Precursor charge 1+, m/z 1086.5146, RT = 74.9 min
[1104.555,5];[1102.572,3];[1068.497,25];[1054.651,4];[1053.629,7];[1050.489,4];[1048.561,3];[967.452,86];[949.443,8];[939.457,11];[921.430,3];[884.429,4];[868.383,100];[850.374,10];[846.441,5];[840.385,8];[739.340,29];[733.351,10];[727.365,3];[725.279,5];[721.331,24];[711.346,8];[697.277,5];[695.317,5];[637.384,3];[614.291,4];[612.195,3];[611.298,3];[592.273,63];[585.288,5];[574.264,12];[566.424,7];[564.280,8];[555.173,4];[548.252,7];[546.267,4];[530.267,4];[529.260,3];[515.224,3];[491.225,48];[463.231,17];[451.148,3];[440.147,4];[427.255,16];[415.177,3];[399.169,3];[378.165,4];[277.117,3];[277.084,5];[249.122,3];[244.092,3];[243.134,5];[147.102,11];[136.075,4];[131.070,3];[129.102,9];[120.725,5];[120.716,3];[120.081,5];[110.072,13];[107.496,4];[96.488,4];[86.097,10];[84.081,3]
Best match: [Gln->pyro-Glu]-QELHTFEVT (confidence 0.99)
Mods: cyclisation to pyroglutamate on the N-terminus; Error: +4.0 ppm; Matched intensity: 75%; Source protein: Ubiquitin-like FUBI-ribosomal protein eS30 fusion protein (FAU, P62861); Organism: Homo sapiens
Labelled peaks: imm L/I 86.097; imm H 110.072; imm F 120.081; internal EL 243.134; internal TF 249.122; internal FE 277.117; internal TFE 378.165; a4 463.231; b4 491.225; internal HTFE 515.224; a5 564.280; b5-H2O 574.264; b5 592.273; a6 711.346; b6-H2O 721.331; y6 733.351; b6 739.340; a7 840.385; y7 846.441; b7-H2O 850.374; b7 868.383; a8 939.457; b8-H2O 949.443; b8 967.452; precursor-H2O 1068.497

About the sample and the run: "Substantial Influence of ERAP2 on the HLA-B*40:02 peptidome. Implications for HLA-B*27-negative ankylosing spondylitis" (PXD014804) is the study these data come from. The sample under study is from Homo sapiens. Experimental condition: strain: HMy2.C1R transfected with HLA-B*40:02; material: B lymphoblastoid cells; extract: HLA class I-bound peptides (W6/32 immunoaffinity, acid elution). No protease digestion was performed before the peptides were measured. Instrument used: Q Exactive. Fragmentation used: HCD.